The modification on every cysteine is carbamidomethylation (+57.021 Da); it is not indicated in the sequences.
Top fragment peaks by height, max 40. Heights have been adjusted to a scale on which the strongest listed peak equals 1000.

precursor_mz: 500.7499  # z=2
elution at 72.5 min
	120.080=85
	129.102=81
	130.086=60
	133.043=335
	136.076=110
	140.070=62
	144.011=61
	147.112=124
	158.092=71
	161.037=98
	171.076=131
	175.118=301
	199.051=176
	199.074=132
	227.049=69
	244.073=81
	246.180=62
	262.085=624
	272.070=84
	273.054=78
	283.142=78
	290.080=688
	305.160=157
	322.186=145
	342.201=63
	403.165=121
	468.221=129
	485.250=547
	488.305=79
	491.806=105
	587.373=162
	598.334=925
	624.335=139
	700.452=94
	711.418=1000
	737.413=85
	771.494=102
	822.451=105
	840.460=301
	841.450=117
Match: CEILYFR, confident
Modifications: only the fixed ones
Elemental formula: C46H69N11O12S
Error: +0.5 ppm
Share of listed intensity explained: 72%
Protein's organism: Homo sapiens
Order not shown by the fragments: none
Peak assignments: 175.118: y1 +R | 322.186: y2 +F | 485.250: y3 +Y | 598.334: y4 +L | 711.418: y5 +I | 840.460: y6 +E | 290.080: b2 +CE | 403.165: b3 +I | 158.092: y1-NH3 | 305.160: y2-NH3 | 468.221: y3-NH3 | 822.451: y6-H2O | 272.070: b2-H2O | 133.043: a1 | 262.085: a2 | 120.080: immonium F | 136.076: immonium Y

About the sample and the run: Sample origin: Homo sapiens. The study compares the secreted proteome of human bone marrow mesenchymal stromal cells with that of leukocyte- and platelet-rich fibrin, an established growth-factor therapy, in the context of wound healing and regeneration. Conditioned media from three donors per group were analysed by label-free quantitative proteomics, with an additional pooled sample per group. Sample details: material: L-PRF conditioned medium; extract: conditioned medium, 3 kDa ultrafiltration. Cleavage enzyme: trypsin. These are HCD spectra acquired on LTQ Orbitrap Elite.